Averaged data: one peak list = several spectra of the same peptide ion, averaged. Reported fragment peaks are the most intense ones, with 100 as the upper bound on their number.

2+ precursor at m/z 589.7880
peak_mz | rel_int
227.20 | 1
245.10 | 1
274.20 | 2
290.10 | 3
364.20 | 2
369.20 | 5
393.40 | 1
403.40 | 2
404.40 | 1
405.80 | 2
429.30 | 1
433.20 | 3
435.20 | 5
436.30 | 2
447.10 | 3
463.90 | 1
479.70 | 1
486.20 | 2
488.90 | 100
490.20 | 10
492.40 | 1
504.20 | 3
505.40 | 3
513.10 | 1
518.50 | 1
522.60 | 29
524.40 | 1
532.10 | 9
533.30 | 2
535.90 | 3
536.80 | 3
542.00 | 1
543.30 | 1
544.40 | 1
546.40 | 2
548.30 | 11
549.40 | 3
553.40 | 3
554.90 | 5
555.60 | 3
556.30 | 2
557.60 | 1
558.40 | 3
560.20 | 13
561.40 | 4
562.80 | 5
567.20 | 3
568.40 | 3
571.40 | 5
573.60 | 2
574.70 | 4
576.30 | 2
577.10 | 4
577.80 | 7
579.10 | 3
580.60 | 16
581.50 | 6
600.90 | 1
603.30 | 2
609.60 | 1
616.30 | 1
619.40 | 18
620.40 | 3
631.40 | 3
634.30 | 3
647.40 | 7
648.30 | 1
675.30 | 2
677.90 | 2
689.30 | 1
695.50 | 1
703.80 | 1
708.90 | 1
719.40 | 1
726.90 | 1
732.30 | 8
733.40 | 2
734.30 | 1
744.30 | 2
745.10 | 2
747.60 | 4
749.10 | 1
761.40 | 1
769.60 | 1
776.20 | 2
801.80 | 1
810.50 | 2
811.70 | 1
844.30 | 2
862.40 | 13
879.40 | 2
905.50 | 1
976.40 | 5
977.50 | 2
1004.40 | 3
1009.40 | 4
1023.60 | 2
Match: SDPFISEEVR [99%]
Modifications: none; Molecular formula: C51H79N13O19; Matched intensity: 47%
Interpreted peaks: 274.20 = y2 | 447.10 = b4 | 488.90 = y8 2+ | 532.10 = y4 | 560.20 = b5 | 580.60 = precursor-H2O 2+ | 619.40 = y5 | 620.40 = y5 iso1 | 647.40 = b6 | 648.30 = b6 iso1 | 732.30 = y6 | 733.40 = y6 iso1 | 862.40 = y7-NH3 | 879.40 = y7 | 1004.40 = b9

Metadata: The origin of the sample is Schizosaccharomyces pombe. Fragmentation mode: CID. Fragment masses are of low resolution, good to about 0.5 m/z.